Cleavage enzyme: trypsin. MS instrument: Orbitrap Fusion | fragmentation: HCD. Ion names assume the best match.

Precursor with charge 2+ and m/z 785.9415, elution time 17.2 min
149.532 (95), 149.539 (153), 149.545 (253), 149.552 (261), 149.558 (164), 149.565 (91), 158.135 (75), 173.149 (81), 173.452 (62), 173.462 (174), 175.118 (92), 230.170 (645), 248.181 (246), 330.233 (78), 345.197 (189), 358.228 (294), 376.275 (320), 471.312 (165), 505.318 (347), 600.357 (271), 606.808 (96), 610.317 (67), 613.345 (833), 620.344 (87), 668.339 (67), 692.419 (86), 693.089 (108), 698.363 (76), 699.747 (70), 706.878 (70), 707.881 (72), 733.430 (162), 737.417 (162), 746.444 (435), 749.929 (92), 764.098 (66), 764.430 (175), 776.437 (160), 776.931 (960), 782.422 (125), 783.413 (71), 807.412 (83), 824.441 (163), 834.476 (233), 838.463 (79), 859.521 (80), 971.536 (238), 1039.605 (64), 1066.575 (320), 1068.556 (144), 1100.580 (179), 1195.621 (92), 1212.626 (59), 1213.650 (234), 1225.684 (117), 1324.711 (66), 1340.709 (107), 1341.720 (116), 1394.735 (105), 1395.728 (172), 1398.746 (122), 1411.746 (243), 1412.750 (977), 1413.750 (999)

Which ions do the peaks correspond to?
376.275,y1+
505.318,y2+
620.344,y3+
733.430,y4+
834.476,y5+
971.536,y6+
1100.580,y7+
1213.650,y8+
358.228,b1+
471.312,b2+
600.357,b3+
737.417,b4+
838.463,b5+
1066.575,b7+
1195.621,b8+
330.233,a1+
230.170,intact tag

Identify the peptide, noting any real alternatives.
(tmt)-QIEHTLN(deam)EK(tmt)
ID confidence: high

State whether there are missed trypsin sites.
None were missed.